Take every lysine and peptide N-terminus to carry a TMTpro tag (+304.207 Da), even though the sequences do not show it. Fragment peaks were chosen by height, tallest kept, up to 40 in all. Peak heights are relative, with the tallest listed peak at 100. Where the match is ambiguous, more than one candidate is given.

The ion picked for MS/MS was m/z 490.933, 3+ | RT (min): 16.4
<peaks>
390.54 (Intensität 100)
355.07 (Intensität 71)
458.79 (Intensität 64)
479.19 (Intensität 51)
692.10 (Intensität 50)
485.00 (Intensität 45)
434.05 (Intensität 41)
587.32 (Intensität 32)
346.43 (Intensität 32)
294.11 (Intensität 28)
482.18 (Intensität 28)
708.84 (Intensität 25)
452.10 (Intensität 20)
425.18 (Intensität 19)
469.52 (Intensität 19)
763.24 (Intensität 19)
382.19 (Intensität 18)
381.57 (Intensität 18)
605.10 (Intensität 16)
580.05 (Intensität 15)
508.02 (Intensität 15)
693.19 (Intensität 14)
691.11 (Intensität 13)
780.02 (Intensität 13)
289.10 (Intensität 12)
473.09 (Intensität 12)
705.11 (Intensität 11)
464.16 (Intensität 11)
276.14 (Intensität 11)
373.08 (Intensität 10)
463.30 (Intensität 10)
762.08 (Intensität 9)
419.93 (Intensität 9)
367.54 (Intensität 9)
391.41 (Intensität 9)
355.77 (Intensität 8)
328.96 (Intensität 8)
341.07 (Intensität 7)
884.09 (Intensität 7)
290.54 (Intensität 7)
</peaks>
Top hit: M(ox)SHSQEK (prob. 0.70)
Ions assigned:
<peaks>
390.54 (Intensität 100) ?
355.07 (Intensität 71) ?
458.79 (Intensität 64) ?
479.19 (Intensität 51) ?
692.10 (Intensität 50) ?
485.00 (Intensität 45) parent-H2O+++
434.05 (Intensität 41) ?
587.32 (Intensität 32) ?
346.43 (Intensität 32) ?
294.11 (Intensität 28) ?
482.18 (Intensität 28) ?
708.84 (Intensität 25) ?
452.10 (Intensität 20) b1+
425.18 (Intensität 19) ?
469.52 (Intensität 19) ?
763.24 (Intensität 19) b4+
382.19 (Intensität 18) b4++
381.57 (Intensität 18) ?
605.10 (Intensität 16) ?
580.05 (Intensität 15) y2+
508.02 (Intensität 15) ?
693.19 (Intensität 14) ?
691.11 (Intensität 13) ?
780.02 (Intensität 13) ?
289.10 (Intensität 12) ?
473.09 (Intensität 12) ?
705.11 (Intensität 11) ?
464.16 (Intensität 11) ?
276.14 (Intensität 11) ?
373.08 (Intensität 10) b4-H2O++
463.30 (Intensität 10) ?
762.08 (Intensität 9) ?
419.93 (Intensität 9) ?
367.54 (Intensität 9) ?
391.41 (Intensität 9) ?
355.77 (Intensität 8) ?
328.96 (Intensität 8) ?
341.07 (Intensität 7) ?
884.09 (Intensität 7) ?
290.54 (Intensität 7) y2++
</peaks>

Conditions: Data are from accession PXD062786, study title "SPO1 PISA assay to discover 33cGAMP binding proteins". Material from Bacillus phage SPO1 was analysed. Experimental condition: material: phage-infected cell lysate; extract: soluble protein after heat treatment (PISA); multiplexed conditions: buffer control, 3′3′-cGAMP 200 µM, 3′3′-cGG 200 µM; heat gradient 48–58 °C. The peptides come from proteins digested with trypsin. Acquisition: CID on Orbitrap Eclipse. Fragment masses are of low resolution, good to about 0.5 m/z.